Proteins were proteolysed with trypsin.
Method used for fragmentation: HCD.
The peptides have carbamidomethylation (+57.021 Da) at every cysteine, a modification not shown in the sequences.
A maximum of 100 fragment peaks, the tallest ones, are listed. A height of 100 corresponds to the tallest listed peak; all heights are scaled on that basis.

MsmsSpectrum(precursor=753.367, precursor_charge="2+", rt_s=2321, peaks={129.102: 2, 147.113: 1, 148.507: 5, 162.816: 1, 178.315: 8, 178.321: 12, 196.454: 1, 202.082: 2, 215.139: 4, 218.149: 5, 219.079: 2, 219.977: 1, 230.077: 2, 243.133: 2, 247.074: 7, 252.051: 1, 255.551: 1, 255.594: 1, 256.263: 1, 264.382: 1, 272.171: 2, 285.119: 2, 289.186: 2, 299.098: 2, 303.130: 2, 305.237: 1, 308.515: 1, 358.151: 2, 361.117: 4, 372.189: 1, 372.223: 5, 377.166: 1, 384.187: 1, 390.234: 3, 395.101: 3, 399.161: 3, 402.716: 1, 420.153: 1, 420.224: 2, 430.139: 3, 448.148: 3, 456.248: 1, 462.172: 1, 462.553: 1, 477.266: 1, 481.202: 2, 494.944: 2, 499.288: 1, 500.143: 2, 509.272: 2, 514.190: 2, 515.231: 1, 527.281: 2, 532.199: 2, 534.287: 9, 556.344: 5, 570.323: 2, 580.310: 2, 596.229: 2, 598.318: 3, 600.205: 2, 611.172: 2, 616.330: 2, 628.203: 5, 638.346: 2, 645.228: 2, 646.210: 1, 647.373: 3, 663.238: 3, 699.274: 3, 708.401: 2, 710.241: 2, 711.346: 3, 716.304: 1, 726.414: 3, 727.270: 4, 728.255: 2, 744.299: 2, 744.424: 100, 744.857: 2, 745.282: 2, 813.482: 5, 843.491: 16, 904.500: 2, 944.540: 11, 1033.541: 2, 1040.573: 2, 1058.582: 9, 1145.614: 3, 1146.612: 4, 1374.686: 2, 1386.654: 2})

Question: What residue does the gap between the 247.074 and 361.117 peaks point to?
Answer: Delta = 114.043; match: asparagine (N) (residue mass 114.043).

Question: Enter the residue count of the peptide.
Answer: Number of residues: 15.

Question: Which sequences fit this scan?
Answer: MDNSNTVPLGSTAAK, 99%

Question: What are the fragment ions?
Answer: 129.102 y1-H2O; 147.113 y1; 202.082 internal-NS; 218.149 y2; 219.079 a2; 230.077 internal-DN; 247.074 b2; 285.119 internal-SNT-H2O; 289.186 y3; 303.130 internal-SNT; 361.117 b3; 372.223 y4-H2O; 390.234 y4; 420.153 a4; 430.139 b4-H2O; 448.148 b4; 477.266 y5; 527.281 internal-PLGSTA; 534.287 y6; 645.228 b6-H2O; 646.210 b6-NH3; 647.373 y7; 663.238 b6; 726.414 y8-H2O; 744.299 b7-H2O; 744.424 y8; 744.857 parent-NH3++; 745.282 b7-NH3; 843.491 y9; 944.540 y10; 1040.573 y11-H2O; 1058.582 y11; 1145.614 y12; 1146.612 y12 isotope; 1374.686 y14

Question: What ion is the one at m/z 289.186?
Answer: m/z 289.186 is assigned as y3, that is, the last 3 residues (AAK), charge 1+.

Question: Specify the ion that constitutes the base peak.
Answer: The identity of the m/z 744.424 peak is y8: the last 8 residues (PLGSTAAK), charge 1+.

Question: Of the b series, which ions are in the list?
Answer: b2, b3, b4 and b6.